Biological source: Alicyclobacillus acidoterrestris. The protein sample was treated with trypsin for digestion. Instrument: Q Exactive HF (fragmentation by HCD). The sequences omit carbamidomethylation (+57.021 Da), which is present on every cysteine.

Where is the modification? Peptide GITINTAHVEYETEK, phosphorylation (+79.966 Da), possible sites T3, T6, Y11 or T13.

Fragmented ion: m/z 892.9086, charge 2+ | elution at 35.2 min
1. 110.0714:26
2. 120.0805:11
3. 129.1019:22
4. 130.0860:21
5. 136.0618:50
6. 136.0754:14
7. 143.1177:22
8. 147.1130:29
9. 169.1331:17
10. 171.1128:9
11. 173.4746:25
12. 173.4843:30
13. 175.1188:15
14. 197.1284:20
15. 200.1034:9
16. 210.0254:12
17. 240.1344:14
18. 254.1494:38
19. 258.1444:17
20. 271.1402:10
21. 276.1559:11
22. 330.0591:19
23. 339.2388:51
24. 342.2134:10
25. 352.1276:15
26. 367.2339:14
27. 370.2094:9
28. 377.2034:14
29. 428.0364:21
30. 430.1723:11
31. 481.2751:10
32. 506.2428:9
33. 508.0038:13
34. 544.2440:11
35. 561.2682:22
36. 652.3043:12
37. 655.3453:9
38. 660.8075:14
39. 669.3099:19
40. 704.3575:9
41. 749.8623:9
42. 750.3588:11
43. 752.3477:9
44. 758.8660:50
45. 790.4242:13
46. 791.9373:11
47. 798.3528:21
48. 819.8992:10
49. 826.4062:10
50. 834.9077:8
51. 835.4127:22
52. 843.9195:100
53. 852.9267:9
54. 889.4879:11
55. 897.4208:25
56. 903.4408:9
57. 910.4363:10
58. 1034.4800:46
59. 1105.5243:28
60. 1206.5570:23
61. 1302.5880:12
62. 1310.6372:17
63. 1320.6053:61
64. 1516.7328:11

The position is T3, as in GIT[Phospho]INTAHVEYETEK. The ions b3 at 352.1276, y10 at 1206.5570 and y11 at 1320.6053 fit T3 and not T6. y8 at 1034.4800, y9 at 1105.5243 and y11 at 1320.6053 can be matched with the modification on T3, but not with it on Y11. T3, not T13, is consistent with y8 at 1034.4800, y9 at 1105.5243 and y11 at 1320.6053.

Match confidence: high, 99%
Peak assignments: 110.0714 -> imm. H; 129.1019 -> y1-18; 130.0860 -> y1-17; 136.0754 -> imm. Y; 143.1177 -> a2; 147.1130 -> y1; 171.1128 -> b2; 254.1494 -> b3-98; 258.1444 -> y2-18; 276.1559 -> y2; 352.1276 -> b3; 367.2339 -> b4-98; 377.2034 -> y3; 481.2751 -> b5-98; 506.2428 -> y4; 660.8075 -> y11^2+; 669.3099 -> y5; 758.8660 -> y13-98^2+; 790.4242 -> b8-98; 798.3528 -> y6; 843.9195 -> prec-98^2+; 889.4879 -> b9-98; 897.4208 -> y7; 1034.4800 -> y8; 1105.5243 -> y9; 1206.5570 -> y10; 1302.5880 -> y11-18; 1310.6372 -> b12-98; 1320.6053 -> y11; 1516.7328 -> y13-98